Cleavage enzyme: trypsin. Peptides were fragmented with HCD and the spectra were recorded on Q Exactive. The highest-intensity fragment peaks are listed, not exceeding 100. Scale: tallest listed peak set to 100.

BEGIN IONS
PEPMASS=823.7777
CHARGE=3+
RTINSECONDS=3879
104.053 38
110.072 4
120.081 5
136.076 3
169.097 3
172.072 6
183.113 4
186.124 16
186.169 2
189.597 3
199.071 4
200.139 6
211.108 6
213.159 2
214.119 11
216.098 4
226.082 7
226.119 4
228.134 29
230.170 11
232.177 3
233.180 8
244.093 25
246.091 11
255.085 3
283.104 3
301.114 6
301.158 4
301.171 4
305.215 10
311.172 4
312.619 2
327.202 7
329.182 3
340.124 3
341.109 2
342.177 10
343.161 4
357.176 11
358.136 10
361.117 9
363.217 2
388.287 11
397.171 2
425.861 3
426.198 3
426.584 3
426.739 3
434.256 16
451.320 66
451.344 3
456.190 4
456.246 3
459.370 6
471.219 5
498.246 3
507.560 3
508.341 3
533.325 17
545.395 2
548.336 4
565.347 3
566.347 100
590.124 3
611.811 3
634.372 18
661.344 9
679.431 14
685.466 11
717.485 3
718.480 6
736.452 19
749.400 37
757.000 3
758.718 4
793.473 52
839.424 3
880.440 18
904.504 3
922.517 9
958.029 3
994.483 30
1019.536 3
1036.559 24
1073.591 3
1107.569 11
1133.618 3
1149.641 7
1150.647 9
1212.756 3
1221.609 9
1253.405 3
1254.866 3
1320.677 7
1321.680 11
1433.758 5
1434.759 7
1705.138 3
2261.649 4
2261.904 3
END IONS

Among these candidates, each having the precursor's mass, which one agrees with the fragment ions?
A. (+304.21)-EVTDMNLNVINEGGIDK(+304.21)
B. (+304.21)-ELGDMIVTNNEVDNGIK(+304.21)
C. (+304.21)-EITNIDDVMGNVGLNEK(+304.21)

Option A, (+304.21)-EVTDMNLNVINEGGIDK(+304.21). Matching b and y ions: 18 for A, 2 for B and 2 for C.

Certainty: 0.99
Annotated peaks: {"y1": 451.320, "y2": 566.347, "y3": 679.431, "y4": 736.452, "y5": 793.473, "y6": 922.517, "y7": 1036.559, "y8": 1149.641, "b1": 434.256, "b2": 533.325, "b3": 634.372, "b4": 749.400, "b5": 880.440, "b6": 994.483, "b7": 1107.569, "b8": 1221.609, "b9": 1320.677, "b10": 1433.758, "y2-18": 548.336, "y6-18": 904.504, "y7-17": 1019.536, "int. NV-28": 186.124, "int. NL-28": 200.139, "int. VI": 213.159, "int. NV": 214.119, "int. NE-28": 216.098, "int. NE-18": 226.082, "int. NL": 228.134, "int. NE": 244.093, "int. MN": 246.091, "int. NEG-18": 283.104, "int. NEG": 301.114, "int. LNV": 327.202, "int. NLN": 342.177, "int. GGID": 343.161, "int. INE": 357.176, "int. NEGG": 358.136, "int. DMN": 361.117, "int. VINE": 456.246, "immonium M": 104.053, "cleaved tag": 305.215, "y8 M+1": 1150.647, "b9 M+1": 1321.680, "b10 M+1": 1434.759}